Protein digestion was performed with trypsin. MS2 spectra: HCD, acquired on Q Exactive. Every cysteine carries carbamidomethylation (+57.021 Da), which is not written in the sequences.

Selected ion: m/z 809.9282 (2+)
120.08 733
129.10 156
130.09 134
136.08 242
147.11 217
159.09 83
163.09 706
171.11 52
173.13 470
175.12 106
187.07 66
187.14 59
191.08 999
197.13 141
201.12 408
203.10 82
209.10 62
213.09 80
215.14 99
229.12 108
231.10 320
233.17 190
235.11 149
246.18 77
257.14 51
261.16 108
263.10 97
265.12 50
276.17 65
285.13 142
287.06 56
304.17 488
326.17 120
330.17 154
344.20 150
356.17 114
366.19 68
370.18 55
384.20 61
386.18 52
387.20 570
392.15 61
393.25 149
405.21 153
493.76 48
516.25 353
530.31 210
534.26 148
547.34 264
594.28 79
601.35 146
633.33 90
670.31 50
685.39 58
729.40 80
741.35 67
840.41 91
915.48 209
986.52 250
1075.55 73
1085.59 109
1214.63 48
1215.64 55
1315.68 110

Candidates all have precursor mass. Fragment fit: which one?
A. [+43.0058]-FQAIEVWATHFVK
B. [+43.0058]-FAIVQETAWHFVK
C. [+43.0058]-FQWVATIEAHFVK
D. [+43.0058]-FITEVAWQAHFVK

Best fit: D

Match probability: 90%
Fragment annotation:
y1 147.11
y2 246.18
y3 393.25
y4 530.31
y5 601.35
y6 729.40
y7 915.48
y8 986.52
y8++ 493.76
y9 1085.59
y10 1214.63
y11 1315.68
b1 191.08
b2 304.17
b3 405.21
b4 534.26
b5 633.33
y1-H2O 129.10
y1-NH3 130.09
b3-H2O 387.20
b4-H2O 516.25
a1 163.09
a2 276.17
int. VA 171.11
int. IT-CO 187.14
int. IT-H2O 197.13
int. EV-CO 201.12
int. TE-CO 203.10
int. AH 209.10
int. TE-H2O 213.09
int. IT 215.14
int. EV 229.12
int. TE 231.10
int. HF-CO 257.14
int. HF 285.13
int. TEV 330.17
int. AHF 356.17
int. HFV 384.20
int. AWQ 386.18
immonium F 120.08
immonium W 159.09
y10 M+1 1215.64